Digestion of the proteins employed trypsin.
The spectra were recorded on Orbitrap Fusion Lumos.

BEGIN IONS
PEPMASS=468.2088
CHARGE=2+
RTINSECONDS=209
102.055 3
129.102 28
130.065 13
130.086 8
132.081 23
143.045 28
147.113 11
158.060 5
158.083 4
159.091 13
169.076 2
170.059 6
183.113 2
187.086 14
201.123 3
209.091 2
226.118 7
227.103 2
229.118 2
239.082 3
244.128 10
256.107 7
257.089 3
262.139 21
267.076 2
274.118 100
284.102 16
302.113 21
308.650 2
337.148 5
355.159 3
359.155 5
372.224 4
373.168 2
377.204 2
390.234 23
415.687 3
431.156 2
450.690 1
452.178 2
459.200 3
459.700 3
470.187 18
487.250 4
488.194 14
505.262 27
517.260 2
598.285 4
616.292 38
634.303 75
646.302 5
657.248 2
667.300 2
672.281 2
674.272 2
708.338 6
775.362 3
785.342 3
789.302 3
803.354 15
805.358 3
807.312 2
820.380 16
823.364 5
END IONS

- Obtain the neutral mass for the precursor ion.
  934.403 Da, obtained as 2 × (m/z − 1.00728).

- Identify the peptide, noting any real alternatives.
  DWEDKDK (secure)

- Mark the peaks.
  147.113 = y1, 262.139 = y2, 390.234 = y3, 505.262 = y4, 634.303 = y5, 820.380 = y6, 302.113 = b2, 431.156 = b3, 674.272 = b5, 789.302 = b6, 129.102 = y1-H2O, 130.086 = y1-NH3, 244.128 = y2-H2O, 372.224 = y3-H2O, 487.250 = y4-H2O, 616.292 = y5-H2O, 308.650 = y5-H2O^2, 803.354 = y6-NH3, 284.102 = b2-H2O, 657.248 = b5-NH3, 274.118 = a2, 459.200 = p-H2O^2, 355.159 = internal EDK-H2O, 359.155 = internal DKD, 373.168 = internal EDK, 102.055 = Imm-E, 159.091 = Imm-W, 459.700 = p-H2O^2 M+1

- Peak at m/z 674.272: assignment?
  m/z 674.272 = b5; the first 5 residues (DWEDK), charge 1+.

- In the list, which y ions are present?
  y1, y2, y3, y4, y5 and y6.

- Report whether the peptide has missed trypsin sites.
  1, namely after K5.